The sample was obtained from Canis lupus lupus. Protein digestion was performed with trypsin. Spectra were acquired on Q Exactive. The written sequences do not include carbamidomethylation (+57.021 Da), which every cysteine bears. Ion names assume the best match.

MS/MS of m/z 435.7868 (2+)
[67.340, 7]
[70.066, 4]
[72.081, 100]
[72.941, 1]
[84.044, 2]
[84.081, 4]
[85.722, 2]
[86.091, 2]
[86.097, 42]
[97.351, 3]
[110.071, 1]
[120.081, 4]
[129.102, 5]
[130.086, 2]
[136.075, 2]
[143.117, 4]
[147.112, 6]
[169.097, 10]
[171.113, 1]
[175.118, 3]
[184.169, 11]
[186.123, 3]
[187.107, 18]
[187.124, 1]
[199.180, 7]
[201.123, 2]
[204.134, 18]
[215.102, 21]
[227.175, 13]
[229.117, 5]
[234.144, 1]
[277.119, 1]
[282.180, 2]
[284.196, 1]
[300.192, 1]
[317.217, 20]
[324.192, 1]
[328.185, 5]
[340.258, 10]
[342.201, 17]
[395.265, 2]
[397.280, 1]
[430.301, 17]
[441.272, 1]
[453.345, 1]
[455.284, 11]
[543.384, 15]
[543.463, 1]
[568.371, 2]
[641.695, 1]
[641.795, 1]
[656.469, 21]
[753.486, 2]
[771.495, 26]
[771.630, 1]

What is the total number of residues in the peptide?
Residue count: 8.

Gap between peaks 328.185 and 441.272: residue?
Difference 113.087, in line with leucine or isoleucine (L/I) (residue mass 113.084).

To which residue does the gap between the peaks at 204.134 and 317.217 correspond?
The spacing comes out at 113.083. That corresponds to leucine or isoleucine (L/I), residue mass 113.084.

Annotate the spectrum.
72.08 = imm V; 84.08 = imm K-NH3; 86.10 = imm L/I; 129.10 = y1-H2O; 130.09 = y1-NH3; 143.12 = internal LG-CO; 147.11 = y1; 171.11 = internal LG; 186.12 = y2-H2O; 187.11 = a2; 199.18 = internal LL-CO; 201.12 = internal DL-CO; 204.13 = y2; 215.10 = b2; 227.18 = internal LL; 229.12 = internal DL; 284.20 = internal LLG; 300.19 = a3; 317.22 = y3; 328.19 = b3; 340.26 = internal LLL; 342.20 = internal DLL; 397.28 = internal LLLG; 430.30 = y4; 441.27 = b4; 453.35 = internal LLLL; 455.28 = internal DLLL; 543.38 = y5; 656.47 = y6; 753.49 = y7-H2O; 771.50 = y7

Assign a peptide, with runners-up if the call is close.
VDLLLLGK
Confidence: very high

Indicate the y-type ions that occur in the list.
y1, y2, y3, y4, y5, y6 and y7.

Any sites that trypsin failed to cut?
No site was missed.